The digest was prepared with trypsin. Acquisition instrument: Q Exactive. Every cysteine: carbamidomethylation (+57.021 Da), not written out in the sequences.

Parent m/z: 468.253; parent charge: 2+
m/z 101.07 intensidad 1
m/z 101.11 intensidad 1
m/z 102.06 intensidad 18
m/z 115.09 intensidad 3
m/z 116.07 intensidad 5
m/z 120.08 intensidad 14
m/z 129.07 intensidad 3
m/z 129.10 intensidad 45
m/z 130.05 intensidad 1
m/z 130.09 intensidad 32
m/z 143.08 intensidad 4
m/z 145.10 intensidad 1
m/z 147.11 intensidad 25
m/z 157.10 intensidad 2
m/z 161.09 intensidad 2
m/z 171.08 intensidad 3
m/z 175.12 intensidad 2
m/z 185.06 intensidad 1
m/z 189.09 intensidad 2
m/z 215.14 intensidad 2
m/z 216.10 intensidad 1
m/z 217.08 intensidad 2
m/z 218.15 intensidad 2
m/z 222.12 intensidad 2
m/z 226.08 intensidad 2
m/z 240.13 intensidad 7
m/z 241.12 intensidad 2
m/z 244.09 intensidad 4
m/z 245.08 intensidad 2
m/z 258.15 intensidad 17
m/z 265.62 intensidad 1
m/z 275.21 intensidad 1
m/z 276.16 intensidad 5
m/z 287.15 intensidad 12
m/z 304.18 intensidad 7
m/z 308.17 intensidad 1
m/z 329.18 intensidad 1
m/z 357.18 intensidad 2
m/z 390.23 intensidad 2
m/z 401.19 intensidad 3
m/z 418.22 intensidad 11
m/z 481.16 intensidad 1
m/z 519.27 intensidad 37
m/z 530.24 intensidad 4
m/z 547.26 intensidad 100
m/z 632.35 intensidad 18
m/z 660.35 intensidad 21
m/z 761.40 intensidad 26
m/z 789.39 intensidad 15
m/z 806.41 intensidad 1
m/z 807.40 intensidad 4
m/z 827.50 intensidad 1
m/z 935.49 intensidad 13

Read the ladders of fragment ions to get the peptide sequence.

The precursor at m/z 468.253 with charge 2+ has a neutral mass of 934.491 Da.

For the b series, read from the N-terminus and start from a proton (1.007):
b2 304.18: +303.17 = a gap that may be F + R (this step gives no order)
b3 418.22: +114.04 = N
b4 547.26: +129.04 = E
b5 660.35: +113.09 = L/I
b6 789.39: +129.04 = E
Delta (MH+ - H2O - last b): 128.10 = K

Together the steps give [gap 303.17]NELEK, with each open stretch written as its mass. Leu and Ile weigh the same, so both are written L.

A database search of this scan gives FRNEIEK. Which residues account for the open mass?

303.17 = FR (calculated 303.170)
Peptide mass: 934.487 Da (calculated).

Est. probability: 0.99
Ion assignments:
| m/z | ion |
|---|---|
| 547.26 | b4 |
| 129.10 | y1-18 |
| 519.27 | a4 |
| 130.09 | y1-17 |
| 761.40 | a6 |
| 147.11 | y1 |
| 660.35 | b5 |
| 632.35 | a5 |
| 102.06 | Imm-E |
| 258.15 | y2-18 |
| 789.39 | b6 |
| 120.08 | Imm-F |
| 935.49 | prec |
| 287.15 | b2-17 |
| 418.22 | b3 |
| 304.18 | b2 |
| 276.16 | y2 |
| 530.24 | b4-17 |
| 244.09 | NE internal |
| 401.19 | b3-17 |
| 357.18 | NEI internal |
| 390.23 | a3 |
| 226.08 | NE-18 internal |
| 101.11 | Imm-K |
| 216.10 | NE-28 internal |
| 265.62 | b4-17^2 |